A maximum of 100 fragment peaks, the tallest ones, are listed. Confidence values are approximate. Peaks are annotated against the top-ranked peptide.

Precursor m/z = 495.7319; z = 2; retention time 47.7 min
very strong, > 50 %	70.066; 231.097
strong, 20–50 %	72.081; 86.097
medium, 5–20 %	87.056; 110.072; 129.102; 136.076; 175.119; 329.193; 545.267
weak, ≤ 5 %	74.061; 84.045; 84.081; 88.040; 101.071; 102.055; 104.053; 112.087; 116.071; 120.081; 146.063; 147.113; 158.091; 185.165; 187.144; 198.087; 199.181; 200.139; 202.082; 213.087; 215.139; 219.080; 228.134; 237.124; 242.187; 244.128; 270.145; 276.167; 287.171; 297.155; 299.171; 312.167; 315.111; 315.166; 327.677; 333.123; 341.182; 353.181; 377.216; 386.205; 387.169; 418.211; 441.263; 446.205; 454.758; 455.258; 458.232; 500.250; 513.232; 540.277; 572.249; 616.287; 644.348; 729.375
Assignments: -
Sequence: not identified

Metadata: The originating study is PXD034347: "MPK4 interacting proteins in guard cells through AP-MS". The sample analysed here came from Arabidopsis thaliana. 500 epidermal peels ground in buffer; anti-FLAG bead immunoprecipitation with 3xFLAG peptide elution; SDS-PAGE, in-gel trypsin digestion, ZipTip desalting; nanoLC C18 (180 min gradient) on Q Exactive Plus, DDA top10 HCD. Experimental condition: treatment: bait: anti-FLAG immunoprecipitation; extract: anti-FLAG immunoprecipitate. Digestion of the proteins employed trypsin. Note that fragmentation was by HCD.